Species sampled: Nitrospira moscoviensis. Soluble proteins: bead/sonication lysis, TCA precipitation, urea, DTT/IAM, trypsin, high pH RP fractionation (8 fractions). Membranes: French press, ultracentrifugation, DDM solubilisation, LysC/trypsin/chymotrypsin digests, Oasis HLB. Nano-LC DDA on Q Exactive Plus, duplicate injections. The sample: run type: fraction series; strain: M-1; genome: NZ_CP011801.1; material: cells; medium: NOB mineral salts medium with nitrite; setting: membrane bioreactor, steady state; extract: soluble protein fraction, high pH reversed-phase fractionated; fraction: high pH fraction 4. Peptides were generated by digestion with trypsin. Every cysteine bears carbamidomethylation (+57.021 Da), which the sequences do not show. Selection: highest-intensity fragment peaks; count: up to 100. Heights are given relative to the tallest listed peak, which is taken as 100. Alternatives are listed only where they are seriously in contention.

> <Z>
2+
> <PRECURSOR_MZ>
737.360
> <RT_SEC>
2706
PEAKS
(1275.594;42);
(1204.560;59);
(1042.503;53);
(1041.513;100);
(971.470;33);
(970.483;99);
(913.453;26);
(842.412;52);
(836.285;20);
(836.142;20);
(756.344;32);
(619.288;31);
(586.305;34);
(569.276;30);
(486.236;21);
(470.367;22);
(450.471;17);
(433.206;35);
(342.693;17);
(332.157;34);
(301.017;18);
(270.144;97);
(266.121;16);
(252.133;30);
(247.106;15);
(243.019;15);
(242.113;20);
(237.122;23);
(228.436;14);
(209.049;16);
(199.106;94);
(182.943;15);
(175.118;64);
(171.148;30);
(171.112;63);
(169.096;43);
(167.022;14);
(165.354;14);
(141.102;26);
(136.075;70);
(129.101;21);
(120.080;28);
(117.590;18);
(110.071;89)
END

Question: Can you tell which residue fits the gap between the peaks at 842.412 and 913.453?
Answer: The gap comes to 71.041. The residue that fits is alanine (A), residue mass 71.037.

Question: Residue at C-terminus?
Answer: Arginine, i.e. R.

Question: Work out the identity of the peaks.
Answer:
immonium Y	136.08
int PA-CO	141.10
int PA	169.10
a2	171.11
y1	175.12
b2	199.11
b3-H2O	252.13
b3	270.14
int PAY	332.16
b4	433.21
b5-H2O	486.24
y4-NH3	569.28
y4	586.31
y7	842.41
y8	913.45
y9	970.48
y10	1041.51
y11	1204.56
y12	1275.59

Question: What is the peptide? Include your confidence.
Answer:
  TPAYAGAGAQPWQR, 99%

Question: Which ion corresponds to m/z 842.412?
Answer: The peak at m/z 842.412 belongs to y7, i.e. the last 7 residues (GAQPWQR), charge 1+.